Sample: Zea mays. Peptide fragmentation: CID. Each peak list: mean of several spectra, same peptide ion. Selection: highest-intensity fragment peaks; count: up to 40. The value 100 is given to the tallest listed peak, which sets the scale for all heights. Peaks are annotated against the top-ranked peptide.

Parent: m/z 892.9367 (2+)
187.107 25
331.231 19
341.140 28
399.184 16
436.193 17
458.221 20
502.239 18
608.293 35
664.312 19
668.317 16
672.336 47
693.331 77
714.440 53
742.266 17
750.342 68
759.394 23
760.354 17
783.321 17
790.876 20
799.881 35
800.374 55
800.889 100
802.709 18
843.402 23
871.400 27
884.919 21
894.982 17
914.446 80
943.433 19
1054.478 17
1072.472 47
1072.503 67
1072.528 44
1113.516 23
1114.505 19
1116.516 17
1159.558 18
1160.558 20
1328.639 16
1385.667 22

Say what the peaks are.
331.231 (y3 +IAK); 672.336 (y6 +PDE); 843.402 (y8 +GN); 914.446 (y9 +A); 1072.528 (y11 +SA); 1159.558 (y12 +S); 664.312 (y14++ +PA); 750.342 (y16++ +DG); 799.881 (y17++ +V); 187.107 (b2 +SV); 458.221 (b5 +VDG); 800.374 (b9); 871.400 (b10 +A); 1113.516 (b13 +AGN); 1054.478 (y11-H2O); 790.876 (y17-H2O++); 608.293 (b7-H2O); 341.140 (internal DGPA); 1114.505 (b13 isotope); 1160.558 (y12 isotope)

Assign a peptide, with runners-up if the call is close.
SVVDGPASSAAGNPDEIAK
Confidence: 99%

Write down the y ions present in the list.
y3, y6, y8, y9, y11, y12, y14, y16 and y17.

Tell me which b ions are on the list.
b2, b5, b9, b10 and b13.

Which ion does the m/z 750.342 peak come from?
m/z 750.342 is assigned as y16++, that is, the last 16 residues (DGPASSAAGNPDEIAK), charge 2+.